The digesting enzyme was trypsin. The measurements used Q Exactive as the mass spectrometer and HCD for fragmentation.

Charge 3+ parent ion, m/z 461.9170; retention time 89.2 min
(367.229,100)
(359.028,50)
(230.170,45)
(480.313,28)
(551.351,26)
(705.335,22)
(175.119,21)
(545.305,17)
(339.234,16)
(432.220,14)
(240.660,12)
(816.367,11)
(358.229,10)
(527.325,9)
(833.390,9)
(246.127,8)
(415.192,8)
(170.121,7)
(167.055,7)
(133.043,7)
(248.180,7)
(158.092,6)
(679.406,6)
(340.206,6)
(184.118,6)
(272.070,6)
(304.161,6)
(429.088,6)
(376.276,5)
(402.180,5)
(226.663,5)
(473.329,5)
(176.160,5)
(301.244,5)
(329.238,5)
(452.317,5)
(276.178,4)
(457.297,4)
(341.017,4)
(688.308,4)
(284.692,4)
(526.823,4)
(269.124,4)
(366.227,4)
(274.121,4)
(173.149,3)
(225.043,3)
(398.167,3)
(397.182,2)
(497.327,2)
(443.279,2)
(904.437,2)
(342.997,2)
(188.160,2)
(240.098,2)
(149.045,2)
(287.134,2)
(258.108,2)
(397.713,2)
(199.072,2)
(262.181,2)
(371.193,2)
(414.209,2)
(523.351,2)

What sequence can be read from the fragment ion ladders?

The precursor's neutral mass is 1382.729 Da, given m/z 461.9170 and charge 3+.

The y series goes from the C-terminus, and its starting value is water plus a proton (19.018):
y1 175.119: +156.101 = R
y2 304.161: +129.042 = E
y3 432.220: +128.059 = Q
y4 545.305: +113.085 = L/I
y5 705.335: +160.030 = C(+57.02)
y6 833.390: +128.055 = Q
y7 904.437: +71.047 = A
Subtracting the last y ion from MH+: 479.30 = tentatively H + L/I, after taking off the terminal +229.16, order unknown

For the b series, read from the N-terminus and start from a proton (1.007):
b1 367.229: +366.222 = H with the terminal +229.16
b2 480.313: +113.084 = L/I
b3 551.351: +71.038 = A
b4 679.406: +128.055 = Q

So the match is (tmt)-HLAQC(cam)LQER, and its mass works out to 1382.729 Da. Note that the steps do not separate L from I.

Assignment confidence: 0.99
Peaks accounted for: immonium C(cam) at 133.043, y1-NH3 at 158.092, y1 at 175.119, b1²⁺ at 184.118, cleaved tag at 230.170, QE-H2O internal at 240.098, b2²⁺ at 240.660, C(cam)L-CO internal at 246.127, QE internal at 258.108, C(cam)L internal at 274.121, b3²⁺ at 276.178, y2-NH3 at 287.134, y2 at 304.161, a1 at 339.234, b4²⁺ at 340.206, b1 at 367.229, LQE internal at 371.193, QC(cam)L internal at 402.180, y3-H2O at 414.209, y3-NH3 at 415.192, y3 at 432.220, a2 at 452.317, b2 at 480.313, a3 at 523.351, y4 at 545.305, b3 at 551.351, b4 at 679.406, y5-NH3 at 688.308, y5 at 705.335, y6-NH3 at 816.367, y6 at 833.390, y7 at 904.437